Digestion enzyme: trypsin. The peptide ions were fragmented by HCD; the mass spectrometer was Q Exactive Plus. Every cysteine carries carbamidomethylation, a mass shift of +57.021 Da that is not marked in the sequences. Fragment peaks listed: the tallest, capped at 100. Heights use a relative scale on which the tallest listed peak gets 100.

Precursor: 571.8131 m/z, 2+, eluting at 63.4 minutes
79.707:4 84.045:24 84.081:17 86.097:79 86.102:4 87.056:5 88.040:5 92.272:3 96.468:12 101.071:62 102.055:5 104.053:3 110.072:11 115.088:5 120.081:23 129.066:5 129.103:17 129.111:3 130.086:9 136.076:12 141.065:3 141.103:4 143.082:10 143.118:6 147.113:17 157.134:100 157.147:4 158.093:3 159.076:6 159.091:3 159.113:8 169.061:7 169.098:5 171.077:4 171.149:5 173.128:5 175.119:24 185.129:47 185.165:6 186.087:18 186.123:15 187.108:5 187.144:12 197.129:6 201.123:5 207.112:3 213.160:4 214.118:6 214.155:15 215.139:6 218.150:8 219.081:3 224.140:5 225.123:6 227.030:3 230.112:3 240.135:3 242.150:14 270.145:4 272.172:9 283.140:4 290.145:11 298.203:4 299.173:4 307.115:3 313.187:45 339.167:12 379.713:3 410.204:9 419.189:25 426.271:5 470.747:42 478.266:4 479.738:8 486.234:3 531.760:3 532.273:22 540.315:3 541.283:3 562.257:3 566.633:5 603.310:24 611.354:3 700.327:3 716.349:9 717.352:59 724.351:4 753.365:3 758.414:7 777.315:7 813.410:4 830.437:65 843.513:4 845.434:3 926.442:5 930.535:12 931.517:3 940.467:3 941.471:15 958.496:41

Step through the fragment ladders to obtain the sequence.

The precursor appears at m/z 571.8131 with charge 2+; its neutral mass is 1141.612 Da.

With water plus a proton (19.018) as the starting point, the y ladder from the C-terminus reads:
y1 175.119: +156.101 = R
y2 290.145: +115.026 = D
y3 419.189: +129.044 = E
y4 532.273: +113.084 = L/I
y5 603.310: +71.037 = A
y6 717.352: +114.042 = N
y7 830.437: +113.085 = L/I
y8 958.496: +128.059 = Q
Difference between MH+ and the last y ion: 184.12 = a mass that would fit A + L/I

b series | from N-terminus | start H+ (1.007):
b2 185.129: +184.122 = a mass that would fit A + L/I
b3 313.187: +128.058 = Q
b4 426.271: +113.084 = L/I
b5 540.315: +114.044 = N
b6 611.354: +71.039 = A

Result: (184.122 Da)QLNALEDR, incomplete where a mass is shown. Any L could be I.

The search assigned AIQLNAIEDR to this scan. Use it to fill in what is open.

184.122: AI, 184.121 by calculation
Total: 1141.609 Da calculated, 1141.612 Da from the precursor.

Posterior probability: 99%
Fragment matches:
175.119,y1+
290.145,y2+
419.189,y3+
532.273,y4+
603.310,y5+
717.352,y6+
830.437,y7+
958.496,y8+
185.129,b2+
313.187,b3+
426.271,b4+
540.315,b5+
611.354,b6+
158.093,y1-NH3+
700.327,y6-NH3+
813.410,y7-NH3+
941.471,y8-NH3+
470.747,y8-H2O++
157.134,a2+
186.087,internal NA
214.155,internal IQ-CO
242.150,internal IQ
299.173,internal LNA
84.045,E-H2O immonium
86.097,L/I immonium
87.056,N immonium
88.040,D immonium
101.071,Q immonium
102.055,E immonium